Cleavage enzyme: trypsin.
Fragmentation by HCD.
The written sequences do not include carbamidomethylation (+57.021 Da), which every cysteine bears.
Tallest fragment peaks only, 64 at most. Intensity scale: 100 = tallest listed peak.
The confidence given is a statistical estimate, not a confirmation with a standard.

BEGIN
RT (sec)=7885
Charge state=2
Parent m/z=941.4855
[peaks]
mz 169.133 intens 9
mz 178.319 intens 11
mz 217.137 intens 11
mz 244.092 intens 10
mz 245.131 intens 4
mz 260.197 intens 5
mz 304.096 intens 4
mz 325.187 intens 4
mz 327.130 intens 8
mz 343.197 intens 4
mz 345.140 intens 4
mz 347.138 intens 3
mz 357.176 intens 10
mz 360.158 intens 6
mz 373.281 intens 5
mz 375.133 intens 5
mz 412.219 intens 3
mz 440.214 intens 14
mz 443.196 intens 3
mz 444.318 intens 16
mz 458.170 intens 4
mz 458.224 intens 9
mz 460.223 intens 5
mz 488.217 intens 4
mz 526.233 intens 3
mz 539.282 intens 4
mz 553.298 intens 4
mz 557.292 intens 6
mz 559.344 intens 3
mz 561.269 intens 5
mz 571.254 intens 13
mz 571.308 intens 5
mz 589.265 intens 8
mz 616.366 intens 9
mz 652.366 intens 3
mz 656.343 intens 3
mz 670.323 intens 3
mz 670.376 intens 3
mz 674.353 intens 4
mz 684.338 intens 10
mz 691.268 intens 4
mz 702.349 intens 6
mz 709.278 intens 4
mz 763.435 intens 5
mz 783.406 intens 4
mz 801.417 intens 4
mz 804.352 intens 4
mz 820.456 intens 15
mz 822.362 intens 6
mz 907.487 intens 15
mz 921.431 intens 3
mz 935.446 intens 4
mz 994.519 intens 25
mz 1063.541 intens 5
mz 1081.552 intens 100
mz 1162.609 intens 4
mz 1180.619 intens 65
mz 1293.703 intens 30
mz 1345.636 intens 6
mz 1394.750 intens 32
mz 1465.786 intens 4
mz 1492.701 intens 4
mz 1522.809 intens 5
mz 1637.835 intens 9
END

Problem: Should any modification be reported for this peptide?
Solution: Negative.

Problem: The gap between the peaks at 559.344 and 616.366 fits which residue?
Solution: It works out to 57.022, which fits glycine (G) (residue mass 57.021).

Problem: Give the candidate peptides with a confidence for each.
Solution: LMDGATLVSSSGFGDALIK, 0.99

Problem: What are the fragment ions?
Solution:
ion	m/z
a2	217.137
DGA internal	244.092
b2	245.131
y2	260.197
MDG internal	304.096
GATL internal	343.197
DGAT internal	345.140
GDAL internal	357.176
b3	360.158
y3	373.281
MDGA internal	375.133
y4	444.318
a5	460.223
b5	488.217
y5	559.344
a6	561.269
b6-H2O	571.254
b6	589.265
y6	616.366
a7	674.353
b7-H2O	684.338
b7	702.349
y7	763.435
b8-H2O	783.406
b8	801.417
y8	820.456
y9	907.487
y10	994.519
y11-H2O	1063.541
y11	1081.552
y12-H2O	1162.609
y12	1180.619
y13	1293.703
y14	1394.750
y15	1465.786
y16	1522.809
y17	1637.835